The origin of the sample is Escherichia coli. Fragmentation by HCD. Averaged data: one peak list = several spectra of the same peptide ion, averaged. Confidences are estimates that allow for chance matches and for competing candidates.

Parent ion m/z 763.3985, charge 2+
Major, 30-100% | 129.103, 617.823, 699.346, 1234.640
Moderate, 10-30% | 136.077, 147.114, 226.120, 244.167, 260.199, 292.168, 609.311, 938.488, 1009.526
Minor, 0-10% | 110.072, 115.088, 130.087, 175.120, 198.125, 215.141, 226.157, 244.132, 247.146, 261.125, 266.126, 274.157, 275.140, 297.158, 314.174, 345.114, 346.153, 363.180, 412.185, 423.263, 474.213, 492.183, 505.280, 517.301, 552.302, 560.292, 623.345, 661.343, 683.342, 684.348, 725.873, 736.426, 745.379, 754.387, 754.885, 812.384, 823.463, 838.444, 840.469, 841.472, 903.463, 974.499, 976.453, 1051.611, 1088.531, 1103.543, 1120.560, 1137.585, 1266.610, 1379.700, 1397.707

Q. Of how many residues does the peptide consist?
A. 13 residues long.

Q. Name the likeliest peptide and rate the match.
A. KYPQADSLAEYLK
Certainty: 99%
Alternative assignments: none in contention

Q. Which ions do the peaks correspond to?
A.
ion	m/z
y1	147.114
y2	260.199
y3	423.263
y4	552.302
y5	623.345
y6	736.426
y7	823.463
y8	938.488
y9	1009.526
y10	1137.585
y11	1234.640
y11^2	617.823
y12	1397.707
b2	292.168
b8	903.463
b9	974.499
b10	1103.543
b11	1266.610
b12	1379.700
y1-H2O	129.103
y1-NH3	130.087
y10-NH3	1120.560
y10-H2O^2	560.292
y11-NH3^2	609.311
b2-H2O	274.157
b2-NH3	275.140
parent-NH3^2	754.885
PQ-CO internal	198.125
PQ internal	226.120
YP internal	261.125
PQA internal	297.158
LAE internal	314.174
PQAD internal	412.185
immonium Y	136.077

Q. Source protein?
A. Protease 3 (ptrA, P05458), residues 100 to 112.

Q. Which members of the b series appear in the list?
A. b2, b8, b9, b10, b11 and b12.